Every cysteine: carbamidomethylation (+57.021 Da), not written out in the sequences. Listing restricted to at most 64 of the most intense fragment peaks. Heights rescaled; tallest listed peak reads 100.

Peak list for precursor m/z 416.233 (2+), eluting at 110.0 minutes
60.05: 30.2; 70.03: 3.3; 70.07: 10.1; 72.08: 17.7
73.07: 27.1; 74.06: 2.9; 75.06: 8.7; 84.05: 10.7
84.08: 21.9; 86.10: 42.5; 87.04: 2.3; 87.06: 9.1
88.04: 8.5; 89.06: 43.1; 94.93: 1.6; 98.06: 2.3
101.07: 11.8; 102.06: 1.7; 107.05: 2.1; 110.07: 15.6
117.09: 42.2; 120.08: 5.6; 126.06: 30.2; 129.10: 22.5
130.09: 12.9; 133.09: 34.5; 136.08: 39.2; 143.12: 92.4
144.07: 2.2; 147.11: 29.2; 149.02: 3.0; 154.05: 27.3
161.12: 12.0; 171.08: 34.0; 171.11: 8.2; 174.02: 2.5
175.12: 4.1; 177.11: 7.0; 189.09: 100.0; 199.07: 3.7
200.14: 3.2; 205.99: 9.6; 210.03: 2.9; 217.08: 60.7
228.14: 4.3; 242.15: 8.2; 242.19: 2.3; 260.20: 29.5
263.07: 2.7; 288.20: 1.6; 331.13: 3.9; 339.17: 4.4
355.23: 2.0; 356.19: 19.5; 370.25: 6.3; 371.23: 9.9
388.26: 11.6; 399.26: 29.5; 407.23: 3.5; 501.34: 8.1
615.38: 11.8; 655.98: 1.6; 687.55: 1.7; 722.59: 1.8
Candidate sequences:
  SENLQLK (confidence 99%)
PTMs: none | Monoisotopic mass: 830.4498 Da | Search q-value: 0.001 | Observed mass: 830.451 Da
Annotated peaks: y1 = 147.11, y2 = 260.20, y3 = 388.26, y4 = 501.34, y5 = 615.38, b2 = 217.08, b3 = 331.13, y1-H2O = 129.10, y1-NH3 = 130.09, y2-H2O = 242.19, y3-H2O = 370.25, y3-NH3 = 371.23, b2-H2O = 199.07, a1 = 60.05, a2 = 189.09, prec-H2O 2+ = 407.23, internal-LQL = 355.23, internal-NLQ = 356.19, imm(E-H2O) = 84.05, imm(K-NH3) = 84.08, imm(L/I) = 86.10, imm(N) = 87.06, imm(Q) = 101.07, imm(E) = 102.06

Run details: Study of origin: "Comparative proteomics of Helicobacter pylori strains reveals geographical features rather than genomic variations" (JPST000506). Sample conditions: organism: Helicobacter pylori. Protease used: trypsin.